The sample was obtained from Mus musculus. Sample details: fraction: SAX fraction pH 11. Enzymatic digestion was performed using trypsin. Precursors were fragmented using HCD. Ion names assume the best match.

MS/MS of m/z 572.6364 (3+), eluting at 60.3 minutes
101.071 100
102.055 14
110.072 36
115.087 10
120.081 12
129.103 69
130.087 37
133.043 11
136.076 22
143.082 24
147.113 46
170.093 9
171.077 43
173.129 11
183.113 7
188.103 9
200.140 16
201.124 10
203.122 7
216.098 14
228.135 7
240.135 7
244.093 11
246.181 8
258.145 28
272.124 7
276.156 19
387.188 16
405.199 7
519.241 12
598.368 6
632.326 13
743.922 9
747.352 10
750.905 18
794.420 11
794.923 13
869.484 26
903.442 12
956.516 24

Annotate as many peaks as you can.
* 101.071 = a1+
* 102.055 = immonium E
* 129.103 = y1-H2O+
* 130.087 = y1-NH3+
* 147.113 = y1+
* 188.103 = a2+
* 200.140 = int. IN-CO
* 216.098 = b2+
* 228.135 = int. IN
* 244.093 = int. NE
* 258.145 = y2-H2O+
* 272.124 = int. GVD
* 276.156 = y2+
* 387.188 = y3-H2O+
* 405.199 = y3+
* 519.241 = y4+
* 632.326 = y5+
* 747.352 = y6+
* 750.905 = y14++
* 794.420 = y15++
* 794.923 = y15++ iso1
* 903.442 = y8+

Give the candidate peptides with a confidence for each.
[Carbamidomethyl]-ASGASRIIGVDINEEK - 90%

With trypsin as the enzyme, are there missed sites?
The chain stayed uncut after R6, which makes 1.

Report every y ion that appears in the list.
y1, y2, y3, y4, y5, y6, y8, y14 and y15.

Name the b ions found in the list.
b2.